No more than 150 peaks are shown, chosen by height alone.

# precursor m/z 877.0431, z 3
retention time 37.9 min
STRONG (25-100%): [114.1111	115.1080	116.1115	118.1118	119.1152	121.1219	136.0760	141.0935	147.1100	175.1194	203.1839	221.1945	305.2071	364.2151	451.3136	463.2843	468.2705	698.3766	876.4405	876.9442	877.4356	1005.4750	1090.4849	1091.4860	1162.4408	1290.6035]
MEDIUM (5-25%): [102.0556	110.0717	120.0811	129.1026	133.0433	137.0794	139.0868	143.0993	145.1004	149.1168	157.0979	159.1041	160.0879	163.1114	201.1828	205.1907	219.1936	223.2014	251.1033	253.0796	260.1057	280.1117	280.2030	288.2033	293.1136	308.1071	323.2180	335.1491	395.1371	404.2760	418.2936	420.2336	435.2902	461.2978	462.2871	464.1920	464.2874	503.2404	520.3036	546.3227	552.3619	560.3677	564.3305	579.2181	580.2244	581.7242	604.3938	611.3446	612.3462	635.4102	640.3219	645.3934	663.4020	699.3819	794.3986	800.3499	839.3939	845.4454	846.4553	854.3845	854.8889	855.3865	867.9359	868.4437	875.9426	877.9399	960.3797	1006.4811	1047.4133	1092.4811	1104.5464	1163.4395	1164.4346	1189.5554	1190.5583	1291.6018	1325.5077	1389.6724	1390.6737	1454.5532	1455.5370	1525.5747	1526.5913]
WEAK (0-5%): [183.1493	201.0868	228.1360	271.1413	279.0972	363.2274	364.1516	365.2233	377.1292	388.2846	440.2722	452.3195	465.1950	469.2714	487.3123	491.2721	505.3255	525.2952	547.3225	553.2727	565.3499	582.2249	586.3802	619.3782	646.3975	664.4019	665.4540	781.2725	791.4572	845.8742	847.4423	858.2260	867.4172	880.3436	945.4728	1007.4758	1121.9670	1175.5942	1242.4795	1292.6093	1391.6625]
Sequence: [iTRAQ8plex]-YGDC[Carbamidomethyl]C[Carbamidomethyl]SDYEAVC[Carbamidomethyl]FSC[Carbamidomethyl]K[iTRAQ8plex] (confident, 99%)
Molecular formula: C96[13C]14H165N27[15N]2O37S4
Monoisotopic mass: 2628.1214 Da
Mass error: -5.3 ppm
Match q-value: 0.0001
Observed mass: 2628.107 Da
Specificity: one end was not made by the enzyme
Stretches of unproven order: none
Assigned peaks: [(102.0556, "imm E"), (114.1111, "reporter ion"), (115.1080, "reporter ion"), (116.1115, "reporter ion"), (118.1118, "reporter ion"), (119.1152, "reporter ion"), (121.1219, "reporter ion"), (133.0433, "imm C(cam)"), (136.0760, "imm Y"), (137.0794, "imm Y M+1"), (364.1516, "int. YEA"), (377.1292, "int. C[Carbamidomethyl]FS-H2O"), (395.1371, "int. C[Carbamidomethyl]FS"), (451.3136, "y1"), (452.3195, "y1 M+1"), (468.2705, "b1"), (469.2714, "b1 M+1"), (503.2404, "y5++"), (525.2952, "b2"), (611.3446, "y2"), (612.3462, "y2 M+1"), (640.3219, "b3"), (698.3766, "y3"), (699.3819, "y3 M+1"), (800.3499, "b4"), (845.4454, "y4"), (846.4553, "y4 M+1"), (960.3797, "b5"), (1005.4750, "y5"), (1006.4811, "y5 M+1"), (1007.4758, "y5 M+2"), (1047.4133, "b6"), (1104.5464, "y6"), (1162.4408, "b7"), (1163.4395, "b7 M+1"), (1164.4346, "b7 M+2"), (1325.5077, "b8"), (1454.5532, "b9"), (1525.5747, "b10")]

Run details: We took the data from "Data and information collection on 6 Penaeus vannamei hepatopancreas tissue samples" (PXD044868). Sample from Penaeus vannamei. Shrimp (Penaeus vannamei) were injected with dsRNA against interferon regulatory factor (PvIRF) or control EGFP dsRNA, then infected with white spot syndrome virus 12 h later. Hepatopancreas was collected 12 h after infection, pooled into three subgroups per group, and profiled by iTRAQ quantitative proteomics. Conditions of this sample: material: hepatopancreas; treatment: white spot syndrome virus infection; time: 12 h post infection. The peptides come from proteins digested with trypsin. The peptides were measured on Q Exactive HF.